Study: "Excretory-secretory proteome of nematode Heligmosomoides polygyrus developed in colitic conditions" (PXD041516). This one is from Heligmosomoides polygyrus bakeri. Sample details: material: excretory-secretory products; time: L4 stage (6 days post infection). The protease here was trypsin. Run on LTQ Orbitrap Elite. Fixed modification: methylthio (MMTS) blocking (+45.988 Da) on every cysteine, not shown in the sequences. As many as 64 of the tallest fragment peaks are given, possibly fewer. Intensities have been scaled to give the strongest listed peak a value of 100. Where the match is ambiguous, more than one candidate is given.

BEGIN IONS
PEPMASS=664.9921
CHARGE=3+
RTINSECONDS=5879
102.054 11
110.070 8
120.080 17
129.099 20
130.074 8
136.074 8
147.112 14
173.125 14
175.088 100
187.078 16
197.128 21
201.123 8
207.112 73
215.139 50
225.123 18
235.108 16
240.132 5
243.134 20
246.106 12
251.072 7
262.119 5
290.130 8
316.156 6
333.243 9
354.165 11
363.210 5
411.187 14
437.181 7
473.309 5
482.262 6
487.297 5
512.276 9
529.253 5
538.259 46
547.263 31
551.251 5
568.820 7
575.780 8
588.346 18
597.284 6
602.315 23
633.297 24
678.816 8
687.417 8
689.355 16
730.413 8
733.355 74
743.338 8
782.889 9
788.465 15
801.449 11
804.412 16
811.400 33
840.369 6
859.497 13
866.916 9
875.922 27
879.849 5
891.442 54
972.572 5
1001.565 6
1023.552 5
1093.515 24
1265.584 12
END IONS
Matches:
- ELEGVSIDCSLAKPQTEK 99%
Formula: C83H141N21O31S2; Calculated mass: 1991.9544 Da; Mass error: +0.0 ppm; Share of listed intensity explained: 36%; From protein: HnRNP-R, Q splicing factor family (HPBE_LOCUS20558, A0A183GE35); Position in protein: 422-439; Species: Heligmosomoides polygyrus; Neutral mass: 1991.954 Da; Order not fixed by the main ion series: E1-L2, S6-I7, S10-L11, P14-E17
Ion assignments: y1 (147.11); y5 (602.32); y6 (730.41); y7 (801.45); y9 (1001.57); y10 2+ (575.78); y11 (1265.58); y11 2+ (633.30); y13 2+ (733.36); y14 2+ (782.89); y15 2+ (811.40); y16 2+ (875.92); b2 (243.13); y16-H2O 2+ (866.92); b2-H2O (225.12); b3-H2O (354.17); b4-H2O (411.19); b6-H2O (597.28); a1 (102.05); a2 (215.14)